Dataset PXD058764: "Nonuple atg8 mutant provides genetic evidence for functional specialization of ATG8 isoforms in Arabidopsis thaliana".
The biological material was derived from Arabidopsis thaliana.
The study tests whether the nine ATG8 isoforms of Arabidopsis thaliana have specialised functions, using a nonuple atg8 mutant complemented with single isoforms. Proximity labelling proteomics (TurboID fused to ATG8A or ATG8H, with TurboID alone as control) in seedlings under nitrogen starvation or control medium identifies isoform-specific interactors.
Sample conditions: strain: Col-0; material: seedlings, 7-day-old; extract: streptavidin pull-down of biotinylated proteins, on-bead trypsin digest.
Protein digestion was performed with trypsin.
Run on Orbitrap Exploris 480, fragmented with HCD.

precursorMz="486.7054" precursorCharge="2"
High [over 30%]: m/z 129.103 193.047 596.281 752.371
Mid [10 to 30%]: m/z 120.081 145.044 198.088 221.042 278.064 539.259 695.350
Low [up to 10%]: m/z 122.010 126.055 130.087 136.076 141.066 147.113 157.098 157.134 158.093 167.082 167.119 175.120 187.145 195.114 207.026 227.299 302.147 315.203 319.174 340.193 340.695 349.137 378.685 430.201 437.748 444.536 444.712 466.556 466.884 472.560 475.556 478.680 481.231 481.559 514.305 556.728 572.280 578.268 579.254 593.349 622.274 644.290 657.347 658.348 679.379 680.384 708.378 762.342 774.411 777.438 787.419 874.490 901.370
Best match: AC[+45.9877]GVGGYGSR
Confidence in the match: 0.99
Modified residues: methylthio (MMTS) blocking on C2
Molecular formula: C38H61N13O13S2
Intensity explained: 58%
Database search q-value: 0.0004
Neutral mass: 971.396 Da
Order not fixed by the main ion series: G6-Y7, G8-S9
Peak annotations:
mz,ion
175.120,y_1+
319.174,y_3+
539.259,y_5+
596.281,y_6+
695.350,y_7+
752.371,y_8+
901.370,y_9+
221.042,b_2+
278.064,b_3+
158.093,y_1-NH3+
302.147,y_3-NH3+
578.268,y_6-H2O+
579.254,y_6-NH3+
193.047,a_2+
129.103,internal GV-CO
157.098,internal GV
207.026,internal C[+45.9877]G
136.076,Imm-Y